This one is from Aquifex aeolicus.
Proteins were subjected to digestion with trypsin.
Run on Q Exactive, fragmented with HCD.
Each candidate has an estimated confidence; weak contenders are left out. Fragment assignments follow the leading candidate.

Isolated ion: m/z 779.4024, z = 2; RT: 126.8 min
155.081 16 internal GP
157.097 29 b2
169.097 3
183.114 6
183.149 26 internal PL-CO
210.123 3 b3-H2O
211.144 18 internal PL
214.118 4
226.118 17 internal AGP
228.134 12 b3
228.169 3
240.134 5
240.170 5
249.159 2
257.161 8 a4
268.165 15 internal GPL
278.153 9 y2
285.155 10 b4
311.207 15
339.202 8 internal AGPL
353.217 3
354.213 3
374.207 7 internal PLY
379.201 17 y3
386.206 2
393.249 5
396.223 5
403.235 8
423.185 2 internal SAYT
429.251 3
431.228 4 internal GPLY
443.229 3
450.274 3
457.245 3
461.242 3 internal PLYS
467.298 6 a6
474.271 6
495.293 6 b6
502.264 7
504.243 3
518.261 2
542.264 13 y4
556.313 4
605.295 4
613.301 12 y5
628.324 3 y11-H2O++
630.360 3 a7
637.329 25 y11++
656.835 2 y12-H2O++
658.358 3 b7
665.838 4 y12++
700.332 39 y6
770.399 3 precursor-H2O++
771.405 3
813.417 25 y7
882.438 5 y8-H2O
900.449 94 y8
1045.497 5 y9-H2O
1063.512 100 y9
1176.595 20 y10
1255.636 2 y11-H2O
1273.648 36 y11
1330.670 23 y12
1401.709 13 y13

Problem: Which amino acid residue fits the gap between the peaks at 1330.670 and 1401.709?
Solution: Subtraction gives 71.039, which matches the residue mass of alanine (A) (71.037).

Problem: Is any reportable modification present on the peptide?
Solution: Nope.

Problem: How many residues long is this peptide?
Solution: 15 residues in total.

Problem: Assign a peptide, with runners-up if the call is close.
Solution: GVAGPLYSISAYTMK - confident, 99%

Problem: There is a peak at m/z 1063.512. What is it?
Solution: m/z 1063.512, ion y9, the last 9 residues (YSISAYTMK), charge 1+.

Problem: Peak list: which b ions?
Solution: b2, b3, b4, b6 and b7.